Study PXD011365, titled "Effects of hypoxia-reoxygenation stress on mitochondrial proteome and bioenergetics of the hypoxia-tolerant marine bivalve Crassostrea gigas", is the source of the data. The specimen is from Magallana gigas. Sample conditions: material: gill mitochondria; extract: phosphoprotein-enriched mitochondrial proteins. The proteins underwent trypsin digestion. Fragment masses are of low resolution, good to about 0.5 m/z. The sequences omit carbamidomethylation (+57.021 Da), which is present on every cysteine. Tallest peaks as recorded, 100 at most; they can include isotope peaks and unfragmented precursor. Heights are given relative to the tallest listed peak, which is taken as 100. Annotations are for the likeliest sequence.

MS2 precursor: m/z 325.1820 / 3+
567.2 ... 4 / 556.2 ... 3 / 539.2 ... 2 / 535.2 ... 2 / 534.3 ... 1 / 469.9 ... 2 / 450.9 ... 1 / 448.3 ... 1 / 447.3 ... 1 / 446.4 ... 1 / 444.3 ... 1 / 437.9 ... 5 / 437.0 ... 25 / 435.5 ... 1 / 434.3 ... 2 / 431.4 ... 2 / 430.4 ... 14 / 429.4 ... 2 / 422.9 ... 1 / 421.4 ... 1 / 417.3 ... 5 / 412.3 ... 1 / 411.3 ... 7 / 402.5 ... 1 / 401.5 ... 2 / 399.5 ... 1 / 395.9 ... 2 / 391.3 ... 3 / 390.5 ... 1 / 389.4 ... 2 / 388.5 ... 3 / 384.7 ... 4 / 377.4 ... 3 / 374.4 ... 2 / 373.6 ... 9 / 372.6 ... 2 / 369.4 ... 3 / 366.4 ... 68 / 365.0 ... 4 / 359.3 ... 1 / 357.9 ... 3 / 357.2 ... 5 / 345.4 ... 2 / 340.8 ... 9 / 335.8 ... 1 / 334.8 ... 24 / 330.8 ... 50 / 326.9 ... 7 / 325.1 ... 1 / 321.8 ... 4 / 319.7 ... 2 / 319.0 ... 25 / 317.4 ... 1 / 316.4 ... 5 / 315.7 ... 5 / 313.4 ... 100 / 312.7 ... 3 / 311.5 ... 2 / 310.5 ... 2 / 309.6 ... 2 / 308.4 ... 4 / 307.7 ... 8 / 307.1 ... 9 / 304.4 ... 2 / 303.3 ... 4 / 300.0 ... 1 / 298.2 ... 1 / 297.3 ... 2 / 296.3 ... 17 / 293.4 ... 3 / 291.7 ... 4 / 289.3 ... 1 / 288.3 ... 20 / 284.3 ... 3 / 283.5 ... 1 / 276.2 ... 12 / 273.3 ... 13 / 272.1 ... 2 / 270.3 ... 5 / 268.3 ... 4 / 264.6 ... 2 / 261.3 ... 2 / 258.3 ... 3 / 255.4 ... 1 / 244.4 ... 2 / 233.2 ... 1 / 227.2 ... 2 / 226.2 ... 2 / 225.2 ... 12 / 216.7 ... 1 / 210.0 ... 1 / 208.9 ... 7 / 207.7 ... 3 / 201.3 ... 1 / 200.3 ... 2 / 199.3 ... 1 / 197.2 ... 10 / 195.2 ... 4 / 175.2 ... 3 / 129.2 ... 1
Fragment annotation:
175.2: y_1 +R
288.3: y_2 +I
417.3: y_3 +E
273.3: y_4^2+ +K
330.8: y_5^2+ +D
366.4: y_6^2+ +A
225.2: b_2-18
296.3: b_3-18
334.8: b_6-18^2+
Candidate: EIADKEIR
ID confidence: 99%
Alternative assignments: none close
Theoretical neutral mass: 972.5240 Da | Mass error: +0.2 ppm | Matched intensity: 34% | Backbone bonds with an ion: 6 of 7 | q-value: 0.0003 | Order taken from the database: E1-I2